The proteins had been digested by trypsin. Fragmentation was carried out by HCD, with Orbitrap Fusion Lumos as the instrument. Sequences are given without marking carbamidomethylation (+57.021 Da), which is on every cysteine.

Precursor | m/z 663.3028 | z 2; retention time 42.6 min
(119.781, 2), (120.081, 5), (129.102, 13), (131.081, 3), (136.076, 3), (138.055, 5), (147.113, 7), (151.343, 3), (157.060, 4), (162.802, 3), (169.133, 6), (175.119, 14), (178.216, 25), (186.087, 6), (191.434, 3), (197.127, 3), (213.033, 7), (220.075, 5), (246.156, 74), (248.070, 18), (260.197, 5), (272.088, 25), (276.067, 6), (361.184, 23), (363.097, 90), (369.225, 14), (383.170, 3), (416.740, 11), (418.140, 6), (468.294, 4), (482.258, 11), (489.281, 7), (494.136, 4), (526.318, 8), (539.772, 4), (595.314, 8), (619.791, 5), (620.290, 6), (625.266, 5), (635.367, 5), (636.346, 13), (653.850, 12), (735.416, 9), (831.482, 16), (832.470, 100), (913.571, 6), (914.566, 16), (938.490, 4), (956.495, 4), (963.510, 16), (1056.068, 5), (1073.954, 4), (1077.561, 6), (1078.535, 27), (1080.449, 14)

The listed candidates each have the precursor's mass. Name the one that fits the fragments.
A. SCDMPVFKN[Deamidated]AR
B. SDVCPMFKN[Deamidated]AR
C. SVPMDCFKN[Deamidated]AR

Answer: A (SCDMPVFKN[Deamidated]AR).

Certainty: high, 99%
Ions assigned:
- 832.470: y7
- 363.097: b3
- 246.156: y2
- 1078.535: y9
- 361.184: y3
- 248.070: b2
- 963.510: y8
- 175.119: y1
- 1080.449: b9
- 636.346: y5
- 482.258: y8++
- 416.740: y7++
- 735.416: y6
- 489.281: y4
- 620.290: y10++ isotope
- 169.133: internal PV-CO
- 276.067: internal CD
- 220.075: a2
- 619.791: y10++
- 120.081: imm(F)
- 494.136: b4
- 539.772: y9++
- 197.127: internal PV